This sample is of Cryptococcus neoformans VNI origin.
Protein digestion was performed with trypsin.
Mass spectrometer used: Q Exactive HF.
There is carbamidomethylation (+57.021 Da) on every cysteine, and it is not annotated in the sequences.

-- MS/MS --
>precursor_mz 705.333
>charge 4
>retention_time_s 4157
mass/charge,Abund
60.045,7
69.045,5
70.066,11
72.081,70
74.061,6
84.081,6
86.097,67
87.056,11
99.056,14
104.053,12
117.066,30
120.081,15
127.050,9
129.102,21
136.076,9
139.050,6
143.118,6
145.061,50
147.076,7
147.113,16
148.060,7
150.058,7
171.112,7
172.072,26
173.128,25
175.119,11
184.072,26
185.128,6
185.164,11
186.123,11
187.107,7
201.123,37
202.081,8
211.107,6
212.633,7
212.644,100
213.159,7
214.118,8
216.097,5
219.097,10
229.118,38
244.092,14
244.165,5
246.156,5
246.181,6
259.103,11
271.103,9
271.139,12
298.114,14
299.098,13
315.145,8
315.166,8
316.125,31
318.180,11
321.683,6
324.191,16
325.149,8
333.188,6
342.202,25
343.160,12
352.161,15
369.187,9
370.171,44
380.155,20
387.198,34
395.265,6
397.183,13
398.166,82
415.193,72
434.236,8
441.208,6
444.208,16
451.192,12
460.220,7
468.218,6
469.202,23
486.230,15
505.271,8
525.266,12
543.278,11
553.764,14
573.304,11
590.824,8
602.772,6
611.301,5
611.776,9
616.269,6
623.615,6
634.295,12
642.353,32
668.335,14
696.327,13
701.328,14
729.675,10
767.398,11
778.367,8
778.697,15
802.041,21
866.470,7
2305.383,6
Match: GSGNVAFVAFHNAGHM[Oxidation]VPHDDPEGALR (confidence 90%)
Modified residues: oxidation on M16
Chemical formula: C122H180N38O38S
Calculated mass: 2817.3041 Da
Cleavages seen: 10 of 26
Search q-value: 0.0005
Observed mass: 2817.303 Da
Explained peaks:
60.045: imm(S)
70.066: imm(P)
72.081: imm(V)
86.097: imm(L/I)
87.056: imm(N)
104.053: imm(M)
117.066: a2+
120.081: imm(F)
127.050: b2-H2O+
143.118: VA-CO internal
145.061: b2+
171.112: VA internal
172.072: GN internal
175.119: y1+
184.072: b3-H2O+
185.128: AL internal
186.123: NV-CO internal
202.081: b3+
214.118: NV internal
259.103: SGN internal
271.139: GNV internal
298.114: b4-H2O+
299.098: b4-NH3+
316.125: b4+
318.180: VAF internal
321.683: y6++
387.198: a5+
397.183: b5-H2O+
398.166: b5-NH3+
415.193: b5+
468.218: b6-H2O+
469.202: b6-NH3+
486.230: b6+
553.764: y10++
616.269: b7-NH3+
623.615: y17+++
642.353: y6+
696.327: y19+++
778.367: y21+++
778.697: y21+++ 13C
802.041: y22+++